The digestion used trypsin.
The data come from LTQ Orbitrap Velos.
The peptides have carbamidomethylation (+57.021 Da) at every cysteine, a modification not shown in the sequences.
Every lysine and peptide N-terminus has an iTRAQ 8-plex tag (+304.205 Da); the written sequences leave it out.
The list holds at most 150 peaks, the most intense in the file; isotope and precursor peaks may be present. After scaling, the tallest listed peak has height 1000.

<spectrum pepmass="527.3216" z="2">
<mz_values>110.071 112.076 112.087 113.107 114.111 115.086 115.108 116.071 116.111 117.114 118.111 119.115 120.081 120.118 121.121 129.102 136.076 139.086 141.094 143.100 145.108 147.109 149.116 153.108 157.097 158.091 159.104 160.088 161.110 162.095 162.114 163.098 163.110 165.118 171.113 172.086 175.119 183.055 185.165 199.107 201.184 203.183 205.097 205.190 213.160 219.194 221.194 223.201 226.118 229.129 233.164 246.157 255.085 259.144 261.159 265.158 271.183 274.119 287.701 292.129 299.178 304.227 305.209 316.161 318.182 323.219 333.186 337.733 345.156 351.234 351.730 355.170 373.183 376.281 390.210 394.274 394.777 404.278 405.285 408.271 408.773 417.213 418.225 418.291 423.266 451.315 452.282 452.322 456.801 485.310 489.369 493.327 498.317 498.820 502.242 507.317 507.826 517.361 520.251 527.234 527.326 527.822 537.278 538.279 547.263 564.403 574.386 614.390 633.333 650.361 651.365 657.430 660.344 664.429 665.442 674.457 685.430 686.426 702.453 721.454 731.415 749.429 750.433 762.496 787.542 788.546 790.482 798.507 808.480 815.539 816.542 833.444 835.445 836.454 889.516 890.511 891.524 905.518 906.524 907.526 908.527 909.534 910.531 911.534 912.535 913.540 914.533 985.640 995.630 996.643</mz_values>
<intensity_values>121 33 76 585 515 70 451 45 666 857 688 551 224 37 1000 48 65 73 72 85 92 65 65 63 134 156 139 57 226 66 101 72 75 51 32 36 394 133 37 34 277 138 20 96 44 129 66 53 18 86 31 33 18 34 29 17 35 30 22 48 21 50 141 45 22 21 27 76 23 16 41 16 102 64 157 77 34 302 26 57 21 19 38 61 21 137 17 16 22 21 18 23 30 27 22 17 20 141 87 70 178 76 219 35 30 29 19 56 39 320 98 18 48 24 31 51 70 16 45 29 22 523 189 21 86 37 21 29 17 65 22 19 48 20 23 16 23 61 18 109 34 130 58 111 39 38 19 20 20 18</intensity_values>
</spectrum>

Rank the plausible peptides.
{"VLFGSAR": 0.99}

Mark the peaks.
112.087 Imm-R-17, 113.107 reporter, 114.111 reporter, 115.108 reporter, 116.111 reporter, 117.114 reporter, 118.111 reporter, 119.115 reporter, 120.118 reporter, 121.121 reporter, 158.091 y1-17, 175.119 y1, 229.129 y2-17, 246.157 y2, 274.119 internal FGS-18, 292.129 internal FGS, 316.161 y3-17, 318.182 internal LFG, 333.186 y3, 373.183 y4-17, 376.281 a1, 390.210 y4, 404.278 b1, 405.285 b1 iso1, 489.369 a2, 517.361 b2, 520.251 y5-17, 537.278 y5, 538.279 y5 iso1, 633.333 y6-17, 650.361 y6, 651.365 y6 iso1, 664.429 b3, 721.454 b4, 790.482 b5-18, 808.480 b5

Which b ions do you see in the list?
b1, b2, b3, b4 and b5.

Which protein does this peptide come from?
Choline/carnitine acyltransferase domain-containing protein (PTTT1_LOCUS18909, A0A8J9X395), residues 148 to 154.